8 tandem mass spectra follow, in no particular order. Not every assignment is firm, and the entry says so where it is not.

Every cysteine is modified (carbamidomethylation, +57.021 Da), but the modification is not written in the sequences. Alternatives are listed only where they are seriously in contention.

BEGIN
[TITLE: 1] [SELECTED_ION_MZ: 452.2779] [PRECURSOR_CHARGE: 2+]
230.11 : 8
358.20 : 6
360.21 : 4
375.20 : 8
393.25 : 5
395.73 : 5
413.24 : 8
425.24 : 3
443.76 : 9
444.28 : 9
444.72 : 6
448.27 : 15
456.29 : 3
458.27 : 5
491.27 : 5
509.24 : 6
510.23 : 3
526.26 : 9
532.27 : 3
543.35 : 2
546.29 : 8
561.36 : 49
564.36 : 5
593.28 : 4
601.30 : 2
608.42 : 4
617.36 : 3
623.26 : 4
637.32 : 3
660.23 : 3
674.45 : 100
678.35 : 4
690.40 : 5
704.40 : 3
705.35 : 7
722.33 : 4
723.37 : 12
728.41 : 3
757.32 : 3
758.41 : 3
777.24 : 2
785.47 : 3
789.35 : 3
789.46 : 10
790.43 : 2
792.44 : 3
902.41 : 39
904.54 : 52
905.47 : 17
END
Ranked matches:
  TQIISK(hib)K: medium, 75%
  TQIISKK(hib): very low, 5%
Assignments (top candidate):
230.11	b2
393.25	y6-NH3²⁺
443.76	precursor-NH3²⁺
448.27	y3
456.29	b4
543.35	y4-H2O
561.36	y4
674.45	y5
785.47	y6-NH3

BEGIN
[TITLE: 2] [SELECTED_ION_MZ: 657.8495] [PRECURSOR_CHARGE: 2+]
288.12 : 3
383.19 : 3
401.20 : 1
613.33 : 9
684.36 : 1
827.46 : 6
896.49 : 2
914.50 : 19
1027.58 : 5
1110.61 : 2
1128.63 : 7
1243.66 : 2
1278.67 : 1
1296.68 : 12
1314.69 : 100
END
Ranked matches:
  ADTISK(hib)SELHK: fairly high, 90%
Chemical formula: C56H95N15O21
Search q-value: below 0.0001
Source protein: Septin-8 (Septin8, Q8CHH9)
Assignments:
288.12	b3
383.19	b4-H2O
401.20	b4
613.33	y5
684.36	b6-H2O
827.46	y6
896.49	y7-H2O
914.50	y7
1027.58	y8
1110.61	y9-H2O
1128.63	y9
1243.66	y10
1314.69	precursor

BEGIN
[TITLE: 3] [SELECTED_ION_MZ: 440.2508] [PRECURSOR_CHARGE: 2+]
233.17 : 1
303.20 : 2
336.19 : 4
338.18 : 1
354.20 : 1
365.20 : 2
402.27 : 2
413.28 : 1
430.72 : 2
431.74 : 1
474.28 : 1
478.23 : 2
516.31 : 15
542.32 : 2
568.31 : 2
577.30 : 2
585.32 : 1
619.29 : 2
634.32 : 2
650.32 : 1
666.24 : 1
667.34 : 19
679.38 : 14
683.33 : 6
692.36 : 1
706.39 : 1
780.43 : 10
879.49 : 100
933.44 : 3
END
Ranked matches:
  K(lac)YNVGVK: medium, 75%
Assignments:
303.20	y3
336.19	a2
402.27	y4
431.74	precursor-NH3²⁺
478.23	b3
516.31	y5
577.30	b4
634.32	b5
679.38	y6
879.49	precursor

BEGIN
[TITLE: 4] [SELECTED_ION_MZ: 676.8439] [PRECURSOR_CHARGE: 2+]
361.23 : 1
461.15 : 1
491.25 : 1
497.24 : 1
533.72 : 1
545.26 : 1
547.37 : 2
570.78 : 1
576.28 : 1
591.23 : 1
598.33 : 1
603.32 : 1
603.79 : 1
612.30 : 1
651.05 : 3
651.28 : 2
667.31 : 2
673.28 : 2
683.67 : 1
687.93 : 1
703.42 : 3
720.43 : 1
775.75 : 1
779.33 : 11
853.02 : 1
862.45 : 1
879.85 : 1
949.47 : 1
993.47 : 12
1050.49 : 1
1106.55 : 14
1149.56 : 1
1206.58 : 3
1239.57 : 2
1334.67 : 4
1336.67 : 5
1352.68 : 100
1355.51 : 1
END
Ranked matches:
  FVIK(hib)QCDTAGK: fairly high, 90%
Chemical formula: C59H97N15O19S
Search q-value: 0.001
Source protein: Tether containing UBX domain for GLUT4 (Aspscr1, Q8VBT9)
Assignments:
491.25	y5
497.24	y8²⁺
545.26	y9-NH3²⁺
603.32	y10²⁺
603.79	b10²⁺
651.28	y6
779.33	y7
862.45	b6
993.47	y8
1106.55	y9
1149.56	b9
1206.58	b10
1352.68	precursor

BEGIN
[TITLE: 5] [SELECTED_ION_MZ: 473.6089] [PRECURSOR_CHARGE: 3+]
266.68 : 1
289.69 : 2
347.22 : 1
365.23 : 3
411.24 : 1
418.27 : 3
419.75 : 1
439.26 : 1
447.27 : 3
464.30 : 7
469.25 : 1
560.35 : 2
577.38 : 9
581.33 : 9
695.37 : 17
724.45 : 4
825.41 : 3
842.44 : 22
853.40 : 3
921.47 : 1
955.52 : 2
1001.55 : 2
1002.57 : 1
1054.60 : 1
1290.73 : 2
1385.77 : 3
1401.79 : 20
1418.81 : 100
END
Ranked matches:
  KVHVIFNYK(hib)GK: fairly high, 85%
Chemical formula: C68H107N17O16
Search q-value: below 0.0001
Source protein: Calreticulin (Calr, P14211)
Assignments:
347.22	b3-H2O
365.23	b3
411.24	b7-NH3²⁺
418.27	y3
419.75	b7²⁺
447.27	b4-NH3
464.30	b4
560.35	b5-NH3
577.38	b5
581.33	y4
695.37	y5
724.45	b6
825.41	y6-NH3
842.44	y6
955.52	y7
1001.55	b8
1054.60	y8
1290.73	y10
1418.81	precursor

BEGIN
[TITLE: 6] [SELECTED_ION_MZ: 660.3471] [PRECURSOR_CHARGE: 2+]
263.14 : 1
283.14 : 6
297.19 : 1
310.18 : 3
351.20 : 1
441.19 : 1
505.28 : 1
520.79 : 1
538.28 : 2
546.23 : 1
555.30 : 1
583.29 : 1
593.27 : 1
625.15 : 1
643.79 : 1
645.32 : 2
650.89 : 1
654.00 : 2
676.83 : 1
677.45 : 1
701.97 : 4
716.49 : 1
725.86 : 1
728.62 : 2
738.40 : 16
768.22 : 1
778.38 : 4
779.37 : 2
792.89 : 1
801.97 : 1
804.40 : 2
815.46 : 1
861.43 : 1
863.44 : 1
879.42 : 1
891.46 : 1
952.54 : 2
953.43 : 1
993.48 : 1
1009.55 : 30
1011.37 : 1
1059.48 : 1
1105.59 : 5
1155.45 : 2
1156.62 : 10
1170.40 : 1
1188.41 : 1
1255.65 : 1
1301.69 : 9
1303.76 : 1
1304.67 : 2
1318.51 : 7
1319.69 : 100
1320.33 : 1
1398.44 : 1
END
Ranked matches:
  YFGK(hib)SLDLYK: fairly high, 90%
Chemical formula: C64H94N12O18
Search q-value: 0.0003
Source protein: Ribonuclease T2-B (Rnaset2b, C0HKG6)
Assignments:
283.14	a2
310.18	y2
505.28	y8²⁺
538.28	y4
738.40	y6
879.42	b7-H2O
952.54	y7
993.48	b8-NH3
1009.55	y8
1156.62	y9
1319.69	precursor

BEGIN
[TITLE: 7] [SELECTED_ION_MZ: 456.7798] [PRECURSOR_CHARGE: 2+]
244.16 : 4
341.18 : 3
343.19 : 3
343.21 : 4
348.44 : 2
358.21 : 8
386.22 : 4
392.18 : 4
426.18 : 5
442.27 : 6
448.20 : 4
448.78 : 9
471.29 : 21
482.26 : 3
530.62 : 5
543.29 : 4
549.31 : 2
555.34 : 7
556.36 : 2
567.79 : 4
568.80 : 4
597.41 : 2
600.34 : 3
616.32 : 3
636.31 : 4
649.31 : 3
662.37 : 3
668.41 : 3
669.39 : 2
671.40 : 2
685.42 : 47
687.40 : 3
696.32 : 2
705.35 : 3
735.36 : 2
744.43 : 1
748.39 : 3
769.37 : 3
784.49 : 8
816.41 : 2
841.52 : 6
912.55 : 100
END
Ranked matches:
  AGVK(hib)INPK: fairly high, 90%
Chemical formula: C41H73N11O12
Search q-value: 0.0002
Source protein: Glutamate dehydrogenase 1, mitochondrial (Glud1, P26443)
Assignments:
244.16	y2
341.18	y3-NH3
343.21	y5²⁺
358.21	y3
442.27	b4
471.29	y4
668.41	y5-NH3
669.39	b6
685.42	y5
784.49	y6
841.52	y7
912.55	precursor

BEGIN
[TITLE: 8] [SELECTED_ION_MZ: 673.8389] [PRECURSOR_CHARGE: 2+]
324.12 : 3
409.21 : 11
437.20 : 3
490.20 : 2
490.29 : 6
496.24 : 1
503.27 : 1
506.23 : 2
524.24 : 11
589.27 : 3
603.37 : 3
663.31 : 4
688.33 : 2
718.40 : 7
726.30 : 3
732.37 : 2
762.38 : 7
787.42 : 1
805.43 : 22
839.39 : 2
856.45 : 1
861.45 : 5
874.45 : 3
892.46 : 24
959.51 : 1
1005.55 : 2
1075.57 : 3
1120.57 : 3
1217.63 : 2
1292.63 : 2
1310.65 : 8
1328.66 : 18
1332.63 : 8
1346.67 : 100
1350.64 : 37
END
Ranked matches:
  EPDLSSDIK(hib)EK: fairly high, 90%
Chemical formula: C57H95N13O24
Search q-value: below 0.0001
Assignments:
324.12	b3-H2O
437.20	b4-H2O
490.29	y3
503.27	y8²⁺
524.24	b5-H2O
603.37	y4
718.40	y5
726.30	b7-H2O
787.42	y6-H2O
805.43	y6
839.39	b8-H2O
874.45	y7-H2O
892.46	y7
1005.55	y8
1120.57	y9
1217.63	y10
1346.67	precursor

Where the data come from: Taxonomy: Mus musculus. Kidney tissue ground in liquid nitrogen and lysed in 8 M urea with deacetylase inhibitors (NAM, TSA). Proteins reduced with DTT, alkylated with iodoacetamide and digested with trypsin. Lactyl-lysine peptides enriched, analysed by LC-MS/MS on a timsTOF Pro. Peptides were produced with trypsin as the protease. MS/MS acquired on timsTOF Pro. Peaks come from MaxQuant's processed lists, in which most multiply charged fragments are given as 1+.